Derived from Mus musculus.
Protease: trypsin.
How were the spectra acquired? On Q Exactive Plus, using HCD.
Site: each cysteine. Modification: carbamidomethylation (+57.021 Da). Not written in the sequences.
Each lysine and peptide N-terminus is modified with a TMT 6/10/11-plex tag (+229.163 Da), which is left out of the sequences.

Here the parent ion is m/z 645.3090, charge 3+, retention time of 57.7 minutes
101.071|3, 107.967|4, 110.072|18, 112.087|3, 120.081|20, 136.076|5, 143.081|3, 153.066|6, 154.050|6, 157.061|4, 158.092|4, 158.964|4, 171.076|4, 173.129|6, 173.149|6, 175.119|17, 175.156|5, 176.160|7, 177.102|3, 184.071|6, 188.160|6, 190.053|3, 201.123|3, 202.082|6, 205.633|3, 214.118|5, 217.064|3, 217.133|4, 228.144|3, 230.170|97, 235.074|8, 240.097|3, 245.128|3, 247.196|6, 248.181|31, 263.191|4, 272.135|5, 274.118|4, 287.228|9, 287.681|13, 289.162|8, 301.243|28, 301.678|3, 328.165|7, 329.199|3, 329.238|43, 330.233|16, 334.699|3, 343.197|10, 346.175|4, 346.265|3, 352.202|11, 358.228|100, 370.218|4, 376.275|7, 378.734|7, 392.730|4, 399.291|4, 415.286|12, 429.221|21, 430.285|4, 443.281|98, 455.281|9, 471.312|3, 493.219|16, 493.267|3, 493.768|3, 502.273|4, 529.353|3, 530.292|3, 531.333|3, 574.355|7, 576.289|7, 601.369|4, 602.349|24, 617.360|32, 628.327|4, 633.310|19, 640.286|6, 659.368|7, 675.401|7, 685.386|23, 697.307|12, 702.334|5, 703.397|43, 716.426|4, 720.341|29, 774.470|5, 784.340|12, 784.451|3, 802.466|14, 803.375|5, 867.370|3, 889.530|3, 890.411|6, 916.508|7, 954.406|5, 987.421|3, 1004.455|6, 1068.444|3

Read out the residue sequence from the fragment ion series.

The 3+ precursor ion, m/z 645.3090, has neutral mass 1932.905 Da.

y ions, from the C-terminus, starting at water plus a proton (19.018):
y1 175.119: +156.101 = R
y2 289.162: +114.043 = N
y4 493.219: +204.057 = a gap consistent with G + M(+15.99)
y5 640.286: +147.067 = F
y6 697.307: +57.021 = G
y7 784.340: +87.033 = S
Last y ion to MH+: 1149.57 = a gap of unknown composition

b series read N-terminus first; origin at a proton (1.007):
b1 358.228: +357.221 = Q with the terminal +229.16
b2 455.281: +97.053 = P
b3 602.349: +147.068 = F
b4 703.397: +101.048 = T
b5 802.466: +99.069 = V
b6 916.508: +114.042 = N

From b 916.508, y 784.340 and the neutral mass: 234.07 = a gap consistent with M(+15.99) + S

From these steps alone: QPFTVN[gap 234.07]SGF[gap 204.057]NR.

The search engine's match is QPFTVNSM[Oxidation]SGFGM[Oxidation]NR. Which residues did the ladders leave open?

- SM[Oxidation]: calculated 234.067, observed 234.07
- GM[Oxidation]: calculated 204.057, observed 204.057
The whole peptide comes to 1932.903 Da, against 1932.905 measured.

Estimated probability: 0.99
Assignments: b1 at 358.228, intact tag at 230.170, b4 at 703.397, y7-CH4SO at 720.341, b3 at 602.349, b4-H2O at 685.386, y4-CH4SO at 429.221, immonium F at 120.081, y6-CH4SO at 633.310, y1 at 175.119, a1 at 330.233, y4 at 493.219, b5 at 802.466, y7 at 784.340, y6 at 697.307, b2 at 455.281, y2 at 289.162, y5-CH4SO at 576.289, a3 at 574.355, b6 at 916.508, internal PFT-H2O at 328.165, a4 at 675.401, y5 at 640.286, a5 at 774.470, y9-CH4SO at 954.406, y2-NH3 at 272.135, y1-NH3 at 158.092, internal PFT at 346.175, immonium Q at 101.071, immonium R-NH3 at 112.087, b5-H2O at 784.451